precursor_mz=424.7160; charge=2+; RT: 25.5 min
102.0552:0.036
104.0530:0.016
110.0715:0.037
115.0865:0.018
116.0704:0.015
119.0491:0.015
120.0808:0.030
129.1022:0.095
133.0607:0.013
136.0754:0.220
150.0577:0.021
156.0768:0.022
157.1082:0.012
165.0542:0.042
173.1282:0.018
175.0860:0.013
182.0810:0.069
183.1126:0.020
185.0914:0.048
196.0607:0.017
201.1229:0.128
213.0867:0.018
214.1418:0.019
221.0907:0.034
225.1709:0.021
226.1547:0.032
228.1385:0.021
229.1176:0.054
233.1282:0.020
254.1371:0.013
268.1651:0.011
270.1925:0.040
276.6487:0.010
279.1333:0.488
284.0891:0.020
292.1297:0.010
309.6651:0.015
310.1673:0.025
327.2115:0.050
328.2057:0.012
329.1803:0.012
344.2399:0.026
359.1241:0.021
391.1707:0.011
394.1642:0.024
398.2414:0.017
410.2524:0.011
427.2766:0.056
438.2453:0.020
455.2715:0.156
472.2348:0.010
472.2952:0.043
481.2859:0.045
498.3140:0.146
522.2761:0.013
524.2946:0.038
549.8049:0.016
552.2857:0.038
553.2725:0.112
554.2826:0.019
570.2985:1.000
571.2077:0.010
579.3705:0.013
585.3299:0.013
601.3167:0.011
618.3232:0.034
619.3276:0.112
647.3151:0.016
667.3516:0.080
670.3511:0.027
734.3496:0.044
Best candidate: RLGQDPY
Assignment confidence: 0.99
Modifications: none | Calculated monoisotopic mass: 847.4188 Da | Explained intensity: 61% | Backbone bonds with an ion: 5 of 6 | Protein match: Protein SON (SON, P18583) | Position in protein: 943-949 | Protein's organism: Homo sapiens | Precursor neutral mass: 847.417 Da | Order not fixed by the main ion series: R1-L2
Assignments:
182.08 → y1
279.13 → y2
394.16 → y3
270.19 → b2
327.21 → b3
455.27 → b4
228.14 → b4 2+
570.30 → b5
667.35 → b6
438.25 → b4-NH3
552.29 → b5-H2O
553.27 → b5-NH3
276.65 → b5-H2O 2+
427.28 → a4
185.09 → internal DP-CO
213.09 → internal DP
136.08 → immonium Y

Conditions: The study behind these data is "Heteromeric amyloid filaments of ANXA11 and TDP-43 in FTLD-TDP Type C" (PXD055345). Source organism: Homo sapiens. Sample details: material: prefrontal cortex, sarkosyl-insoluble filament extract; clinical group: FTLD-TDP type C; extract: sarkosyl-insoluble, chymotrypsin digest; fraction: 1. Protein cleavage by chymotrypsin. These are HCD spectra acquired on Q Exactive Plus.